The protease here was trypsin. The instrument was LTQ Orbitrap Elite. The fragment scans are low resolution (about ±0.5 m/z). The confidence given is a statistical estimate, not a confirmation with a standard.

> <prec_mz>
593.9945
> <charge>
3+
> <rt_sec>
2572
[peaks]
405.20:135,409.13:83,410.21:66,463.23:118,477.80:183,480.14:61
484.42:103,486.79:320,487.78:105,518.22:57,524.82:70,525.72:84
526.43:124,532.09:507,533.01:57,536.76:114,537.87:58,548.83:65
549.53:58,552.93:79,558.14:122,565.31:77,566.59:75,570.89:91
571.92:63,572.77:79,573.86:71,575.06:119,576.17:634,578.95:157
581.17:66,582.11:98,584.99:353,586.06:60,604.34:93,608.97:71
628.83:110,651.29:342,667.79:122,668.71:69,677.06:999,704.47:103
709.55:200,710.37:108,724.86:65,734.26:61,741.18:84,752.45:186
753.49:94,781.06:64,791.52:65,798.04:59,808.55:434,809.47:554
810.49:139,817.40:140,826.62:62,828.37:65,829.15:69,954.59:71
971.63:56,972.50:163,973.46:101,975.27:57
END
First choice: ADIKPALVYGTGGKFDK
Probability correct: 99%
PTMs: none | Theoretical neutral mass: 1778.9567 Da | Matched intensity: 51% | Cleavages seen: 10 of 16 | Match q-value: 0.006 | Peptide ends: one end was not made by the enzyme
Marked peaks:
ion	m/z
y13++	677.06
y8	809.47
y15+++	532.09
b8	808.55
b12-H2O++	584.99
y6	651.29
b7	709.55
y7	752.45
y9	972.50
b16++	817.40
y8 13C	810.49
y8++ or b8++	405.20
b7 13C	710.37
y9 13C	973.46
y7 13C	753.49
y14++	741.18
y3	409.13
b11++	565.31
b9	971.63